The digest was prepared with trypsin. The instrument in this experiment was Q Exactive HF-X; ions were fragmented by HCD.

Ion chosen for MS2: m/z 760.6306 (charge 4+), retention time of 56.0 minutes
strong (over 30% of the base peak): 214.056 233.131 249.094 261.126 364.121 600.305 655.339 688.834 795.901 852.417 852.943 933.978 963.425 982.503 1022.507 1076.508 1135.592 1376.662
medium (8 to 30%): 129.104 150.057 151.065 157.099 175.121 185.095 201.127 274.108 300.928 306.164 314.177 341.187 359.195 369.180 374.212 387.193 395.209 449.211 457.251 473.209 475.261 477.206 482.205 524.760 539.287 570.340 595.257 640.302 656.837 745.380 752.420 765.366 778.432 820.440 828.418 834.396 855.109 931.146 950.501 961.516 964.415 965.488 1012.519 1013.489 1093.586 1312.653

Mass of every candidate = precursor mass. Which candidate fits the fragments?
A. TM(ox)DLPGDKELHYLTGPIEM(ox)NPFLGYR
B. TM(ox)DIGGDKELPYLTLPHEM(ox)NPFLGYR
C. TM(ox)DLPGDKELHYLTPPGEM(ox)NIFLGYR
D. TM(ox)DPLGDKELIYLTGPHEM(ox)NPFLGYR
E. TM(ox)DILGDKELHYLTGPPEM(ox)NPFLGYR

Answer: B

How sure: very high, 99%
Fragment assignments: 175.121 is y1 | 185.095 is b2-CH4SO | 233.131 is internal-PY-CO | 249.094 is b2 | 261.126 is internal-PY | 364.121 is b3 | 374.212 is internal-LPY | 395.209 is y3 | 449.211 is a4 | 473.209 is b9-H2O++ | 475.261 is internal-PYLT | 477.206 is b4 | 640.302 is y10++ | 655.339 is y16+++ | 656.837 is y11-CH4SO++ | 688.834 is y11++ | 745.380 is y12++ | 752.420 is y6 | 795.901 is y13++ | 855.109 is y22+++ | 931.146 is y24+++ | 933.978 is y15++ | 950.501 is y16-CH4SO++ | 963.425 is b9 | 982.503 is y16++ | 1013.489 is y8 | 1076.508 is b10 | 1312.653 is y11-CH4SO | 1376.662 is y11